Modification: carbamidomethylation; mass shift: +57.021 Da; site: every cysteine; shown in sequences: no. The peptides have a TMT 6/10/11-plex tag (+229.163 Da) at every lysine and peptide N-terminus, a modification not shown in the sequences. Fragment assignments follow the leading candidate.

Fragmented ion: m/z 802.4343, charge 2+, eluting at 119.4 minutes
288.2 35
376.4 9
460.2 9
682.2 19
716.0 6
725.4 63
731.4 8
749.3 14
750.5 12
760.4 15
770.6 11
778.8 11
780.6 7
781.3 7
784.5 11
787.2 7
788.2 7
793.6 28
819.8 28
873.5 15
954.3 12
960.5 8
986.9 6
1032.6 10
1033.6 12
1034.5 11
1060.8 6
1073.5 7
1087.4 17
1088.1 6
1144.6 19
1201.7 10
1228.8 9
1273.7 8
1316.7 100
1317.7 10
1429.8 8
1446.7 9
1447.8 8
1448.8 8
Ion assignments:
1316.7  b10+
288.2  y2+
793.6  precursor-H2O++
1144.6  y10+
760.4  b5+
873.5  b6+
1201.7  b9+
1317.7  b10+ isotope
460.2  b2+
960.5  b7+
731.4  y6+
1429.8  b11+
1273.7  y11+
1073.5  b8+
Best candidate: TEGGWISLQDLR
Certainty: 99%
Modified residues: only the fixed ones
Molecular formula: C68[13C]4H115N18[15N]O22
Error: -1.8 ppm
Cleavages seen: 9 of 11
Protein match: DNA polymerase subunit gamma-1 (POLG, P54098)
Taxon: Homo sapiens
Measured neutral mass: 1602.854 Da
Order not fixed by the main ion series: G3-W5

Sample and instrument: Sampled organism(s): Homo sapiens. Enzyme: trypsin. The measurements used Orbitrap Fusion Lumos as the mass spectrometer and CID for fragmentation. The fragment scans are low resolution (about ±0.5 m/z).